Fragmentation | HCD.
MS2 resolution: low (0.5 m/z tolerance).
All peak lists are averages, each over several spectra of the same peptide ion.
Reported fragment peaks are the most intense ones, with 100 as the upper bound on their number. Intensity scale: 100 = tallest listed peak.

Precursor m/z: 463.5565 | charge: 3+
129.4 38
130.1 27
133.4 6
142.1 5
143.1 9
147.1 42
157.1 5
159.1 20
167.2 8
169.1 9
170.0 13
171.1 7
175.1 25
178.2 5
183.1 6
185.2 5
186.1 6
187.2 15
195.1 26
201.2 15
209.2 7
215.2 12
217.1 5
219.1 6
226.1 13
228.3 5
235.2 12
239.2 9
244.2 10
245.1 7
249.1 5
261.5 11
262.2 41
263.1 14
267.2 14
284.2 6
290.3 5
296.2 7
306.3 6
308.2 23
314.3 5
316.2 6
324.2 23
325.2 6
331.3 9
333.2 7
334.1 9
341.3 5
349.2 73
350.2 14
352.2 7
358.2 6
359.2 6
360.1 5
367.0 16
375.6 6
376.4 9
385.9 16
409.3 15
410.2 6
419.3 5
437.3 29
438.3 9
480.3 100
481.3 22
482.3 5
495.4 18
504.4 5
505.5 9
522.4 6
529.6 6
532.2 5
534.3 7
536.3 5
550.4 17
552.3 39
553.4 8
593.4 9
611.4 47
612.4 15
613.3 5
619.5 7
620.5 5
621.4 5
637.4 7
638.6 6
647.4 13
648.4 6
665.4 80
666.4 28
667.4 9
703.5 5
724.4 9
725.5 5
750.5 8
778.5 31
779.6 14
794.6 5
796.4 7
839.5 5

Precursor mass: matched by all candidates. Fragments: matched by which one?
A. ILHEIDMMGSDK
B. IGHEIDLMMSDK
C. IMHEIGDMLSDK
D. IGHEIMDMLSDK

Chosen: B (IGHEIDLMMSDK). b and y ions matched: 6 for A, 19 for B, 11 for C and 15 for D.

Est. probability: 99%
Assignments:
y1-NH3+ 130.1
a2+ 143.1
y1+ 147.1
y3++ 175.1
y2-H2O+ 244.2
y2+ 262.2
b3+ 308.2
y3-H2O+ 331.3
b6++ 333.2
y3+ 349.2
y3+ 13C 350.2
a4+ 409.3
b4+ 437.3
b4+ 13C 438.3
y4+ 480.3
y4+ 13C 481.3
b5+ 550.4
y5+ 611.4
y5+ 13C 612.4
b6+ 665.4
b6+ 13C 666.4
y6+ 724.4
y6+ 13C 725.5
b7+ 778.5
b7+ 13C 779.6
y7+ 839.5